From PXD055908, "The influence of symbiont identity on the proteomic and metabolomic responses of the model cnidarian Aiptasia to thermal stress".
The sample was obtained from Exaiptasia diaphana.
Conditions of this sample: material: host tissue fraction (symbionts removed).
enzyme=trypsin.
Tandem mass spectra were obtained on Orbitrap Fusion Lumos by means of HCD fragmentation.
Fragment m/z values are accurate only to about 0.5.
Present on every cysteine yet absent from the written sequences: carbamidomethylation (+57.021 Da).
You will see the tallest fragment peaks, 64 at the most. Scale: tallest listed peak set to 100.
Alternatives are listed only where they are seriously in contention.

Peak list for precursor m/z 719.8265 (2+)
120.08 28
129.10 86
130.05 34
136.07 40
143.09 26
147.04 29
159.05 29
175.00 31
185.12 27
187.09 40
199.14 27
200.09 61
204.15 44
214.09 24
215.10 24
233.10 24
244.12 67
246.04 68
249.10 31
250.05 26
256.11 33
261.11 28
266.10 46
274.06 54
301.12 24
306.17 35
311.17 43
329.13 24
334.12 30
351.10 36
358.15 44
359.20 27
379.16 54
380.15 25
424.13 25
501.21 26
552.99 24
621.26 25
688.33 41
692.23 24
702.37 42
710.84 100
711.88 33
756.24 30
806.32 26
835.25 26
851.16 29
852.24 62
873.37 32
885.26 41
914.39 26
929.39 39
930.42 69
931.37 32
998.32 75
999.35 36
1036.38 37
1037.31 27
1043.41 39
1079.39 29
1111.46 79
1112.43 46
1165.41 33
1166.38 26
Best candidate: SWESNFCAVNPK
How sure: 99%
Modifications: only the fixed ones
Elemental formula: C63H91N17O20S
Theoretical neutral mass: 1437.6347 Da
Precursor error: +2.6 ppm
Explained intensity: 28%
Protein's organism: Exaiptasia diaphana
Observed mass: 1437.638 Da
Labelled peaks: precursor-H2O++ = 710.84; y(1)-H2O = 129.10; a(2) = 246.04; y(2) = 244.12; b(2) = 274.06; y(3) = 358.15; y(6) = 688.33; y(9) = 1036.38; y(10) = 1165.41; y(1) = 147.04; imm. W = 159.05; imm. F = 120.08; y(9) iso1 = 1037.31; y(7) = 835.25; y(10) iso1 = 1166.38